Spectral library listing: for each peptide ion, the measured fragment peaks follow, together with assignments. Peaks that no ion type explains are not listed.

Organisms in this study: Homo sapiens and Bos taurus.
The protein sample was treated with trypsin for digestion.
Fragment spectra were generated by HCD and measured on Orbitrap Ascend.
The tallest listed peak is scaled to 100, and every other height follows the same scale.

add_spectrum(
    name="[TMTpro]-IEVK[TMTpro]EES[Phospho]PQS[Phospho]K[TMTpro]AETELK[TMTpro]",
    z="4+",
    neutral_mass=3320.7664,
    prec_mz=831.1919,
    peakList={305.211: (12, "cleaved tag"), 418.294: (7, "b1"), 451.316: (13, "y1"), 564.399: (5, "y2"), 604.374: (5, "b5++"), 668.895: (6, "b6++"), 703.406: (25, "b7-H3PO4++"), 713.937: (4, "y7++"), 794.485: (6, "y4"), 806.697: (46, "parent-H3PO4++++"), 806.948: (100, "parent-H3PO4++++ 13C"), 807.198: (71, "parent-H3PO4++++ 13C2"), 861.000: (10, "y10-H3PO4++"), 909.990: (5, "y10++"), 994.563: (5, "y6")}
)
Confidence: firm, 99%

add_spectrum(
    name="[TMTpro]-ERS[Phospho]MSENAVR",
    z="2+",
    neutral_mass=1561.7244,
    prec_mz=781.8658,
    peakList={175.118: (8, "y1"), 274.186: (1, "y2"), 434.254: (2, "b1"), 459.262: (3, "y4"), 590.353: (2, "b2"), 645.820: (1, "b9-H3PO4++"), 659.373: (1, "b3-H3PO4"), 675.338: (1, "y6"), 732.875: (100, "parent-H3PO4++"), 772.855: (2, "parent-H2O++"), 773.348: (3, "parent-NH3++"), 806.379: (2, "y7"), 875.395: (2, "y8-H3PO4"), 1006.485: (1, "b6-H3PO4"), 1290.627: (2, "b9-H3PO4")}
)
Confidence: firm, 99%

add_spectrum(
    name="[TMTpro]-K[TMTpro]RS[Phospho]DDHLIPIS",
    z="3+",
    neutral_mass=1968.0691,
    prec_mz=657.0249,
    peakList={219.132: (9, "y2"), 298.174: (11, "y3-H2O"), 305.212: (12, "cleaved tag"), 316.184: (100, "y3"), 588.323: (16, "b4++"), 596.844: (48, "b5-H3PO4++"), 624.367: (9, "parent-H3PO4+++"), 645.832: (55, "b5++"), 665.374: (56, "b6-H3PO4++"), 714.363: (22, "b6++"), 721.914: (69, "b7-H3PO4++"), 770.902: (45, "b7++"), 778.457: (100, "b8-H3PO4++"), 827.445: (55, "b8++")}
)
Confidence: firm, 99%